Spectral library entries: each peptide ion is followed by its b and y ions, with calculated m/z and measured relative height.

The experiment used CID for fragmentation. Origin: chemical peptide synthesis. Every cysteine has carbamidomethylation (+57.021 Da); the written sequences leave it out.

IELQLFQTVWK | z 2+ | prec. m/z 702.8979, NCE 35
243.134 29 b2
333.192 28 y2
356.218 14 b3
432.261 17 y3
484.277 22 b4
525.293 2 y8(2+)
533.308 39 y4
581.835 68 y9(2+)
597.361 42 b5
646.356 9 y10(2+)
661.367 40 y5
744.429 20 b6
808.435 100 y6
872.488 21 b7
921.519 67 y7
973.535 10 b8
1049.578 41 y8
1072.604 24 b9
1162.662 50 y9
1258.683 21 b10
1291.704 2 y10

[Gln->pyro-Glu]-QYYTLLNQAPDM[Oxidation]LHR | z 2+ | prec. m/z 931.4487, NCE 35
312.178 4 y2
425.262 3 y3
438.166 4 b3
539.214 22 b4
572.297 15 y4
605.803 10 y10(2+)
652.298 26 b5
662.346 7 y11(2+)
687.324 2 y5
712.869 9 y12(2+)
765.382 20 b6
784.377 100 y6
794.401 5 y13(2+)
855.414 53 y7
879.425 3 b7
983.473 20 y8
1007.483 26 b8
1078.520 44 b9
1097.516 62 y9
1210.600 26 y10
1323.684 4 y11
1687.778 8 b14

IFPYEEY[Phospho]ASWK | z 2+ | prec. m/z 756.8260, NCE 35
261.160 2 b2
626.750 100 y9(2+)
700.284 4 y10(2+)
734.291 1 y5
1252.492 7 y9

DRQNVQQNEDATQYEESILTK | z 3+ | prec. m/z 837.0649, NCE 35
248.160 3 y2
345.705 1 y6(2+)
361.245 16 y3
371.186 2 b6(2+)
400.194 2 b3
435.215 2 b7(2+)
474.329 8 y4
491.758 1 y8(2+)
492.236 4 b8(2+)
514.237 7 b4
555.787 4 y9(2+)
556.758 19 b9(2+)
561.361 19 y5
606.311 12 y10(2+)
613.305 42 b5
614.271 20 b10(2+)
649.790 27 b11(2+)
690.403 29 y6
699.343 6 y12(2+)
700.313 29 b12(2+)
741.364 28 b6
763.865 46 y13(2+)
819.446 67 y7
820.886 23 y14(2+)
845.874 3 b14(2+)
869.422 18 b7
884.915 11 y15(2+)
910.396 21 b15(2+)
948.945 37 y16(2+)
974.917 13 b16(2+)
982.509 100 y8
983.465 34 b8
998.479 3 y17(2+)
1018.433 13 b17(2+)
1055.500 2 y18(2+)
1074.975 31 b18(2+)
1110.568 35 y9
1112.508 10 b9
1119.530 4 y19(2+)
1131.517 37 b19(2+)
1182.041 31 b20(2+)
1211.615 29 y10
1227.535 8 b10
1282.652 9 y11
1298.572 13 b11
1397.679 13 y12
1399.620 6 b12
1526.722 2 y13
1527.678 3 b13
1640.765 1 y14

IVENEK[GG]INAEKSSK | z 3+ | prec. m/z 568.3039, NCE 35
213.160 12 b2
321.177 1 y3
342.202 2 b3
382.201 3 y7(2+)
438.743 2 y8(2+)
449.272 3 y4
456.245 1 b4
559.812 2 y9(2+)
578.314 1 y5
585.288 1 b5
624.333 5 y10(2+)
649.352 2 y6
681.355 34 y11(2+)
745.876 100 y12(2+)
763.394 4 y7
778.899 1 b13(2+)
795.410 62 y13(2+)
827.426 1 b6
876.479 1 y8

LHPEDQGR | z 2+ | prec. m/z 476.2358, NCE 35
251.150 61 b2
351.164 2 y6(2+)
360.199 6 y3
360.669 1 b6(2+)
419.694 5 y7(2+)
592.273 4 b5
701.321 100 y6

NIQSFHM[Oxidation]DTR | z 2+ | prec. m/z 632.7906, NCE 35
228.134 4 b2
276.167 83 y2
356.193 7 b3
391.194 3 y3
443.225 2 b4
519.227 20 y8(2+)
538.229 11 y4
575.769 7 y9(2+)
590.293 1 b5
675.288 19 y5
727.352 8 b6
822.356 9 y6
874.388 2 b7
909.388 29 y7
989.415 100 b8
1037.447 20 y8
1090.462 2 b9

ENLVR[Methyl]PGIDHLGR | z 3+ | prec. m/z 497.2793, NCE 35
175.119 1 y1
232.140 9 y2
241.645 32 y4(2+)
244.093 10 b2
299.159 10 y5(2+)
313.685 2 b5(2+)
345.224 13 y3
355.701 3 y6(2+)
357.177 8 b3
384.212 1 y7(2+)
390.722 3 b7(2+)
432.738 20 y8(2+)
447.264 5 b8(2+)
456.245 5 b4
482.283 16 y4
517.796 52 y9(2+)
567.331 86 y10(2+)
573.307 6 b10(2+)
597.310 14 y5
623.873 100 y11(2+)
626.362 4 b5
629.849 3 b11(2+)
658.359 1 b12(2+)
680.894 13 y12(2+)
710.394 2 y6
767.416 2 y7
864.469 8 y8
893.520 1 b8
1008.547 3 b9